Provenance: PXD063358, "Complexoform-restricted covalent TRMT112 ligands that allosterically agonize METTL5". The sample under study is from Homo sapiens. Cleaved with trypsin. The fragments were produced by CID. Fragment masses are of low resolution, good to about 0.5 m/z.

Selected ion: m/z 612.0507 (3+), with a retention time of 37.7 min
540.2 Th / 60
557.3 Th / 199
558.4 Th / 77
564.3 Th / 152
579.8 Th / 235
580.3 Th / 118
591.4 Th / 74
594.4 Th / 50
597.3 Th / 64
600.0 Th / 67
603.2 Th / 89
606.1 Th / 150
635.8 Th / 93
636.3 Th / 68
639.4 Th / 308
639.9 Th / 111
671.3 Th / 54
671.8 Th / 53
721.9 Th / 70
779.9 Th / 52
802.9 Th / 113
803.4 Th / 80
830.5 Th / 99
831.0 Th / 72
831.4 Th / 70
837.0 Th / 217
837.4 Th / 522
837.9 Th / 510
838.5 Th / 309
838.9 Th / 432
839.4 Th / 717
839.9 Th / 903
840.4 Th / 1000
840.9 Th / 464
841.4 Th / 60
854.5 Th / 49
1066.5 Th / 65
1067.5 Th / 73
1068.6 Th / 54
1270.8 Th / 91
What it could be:
  [TMTpro]-STAPIAK[TMTpro]PLATR, probability 0.90
Modified residues: a TMTpro tag on the N-terminus and a TMTpro tag on K7
Chemical formula: C70[13C]14H146N18[15N]4O22
Calculated mass: 1833.1333 Da
Mass error: -1.7 ppm
Backbone bonds with an ion: 6 of 11
From protein: Polycomb protein SUZ12 (SUZ12, Q15022)
Location: 369-380
Measured neutral mass: 1833.130 Da
Order not fixed by the main ion series: P4-K7, P8-A10
Fragment assignments: 540.2 is y5-NH3, 557.3 is y5, 558.4 is y5+i, 564.3 is b3, 606.1 is parent-H2O^3, 635.8 is y9^2, 639.4 is b7^2, 671.3 is y10^2, 721.9 is y11^2, 779.9 is b10^2, 830.5 is b11^2, 1270.8 is y9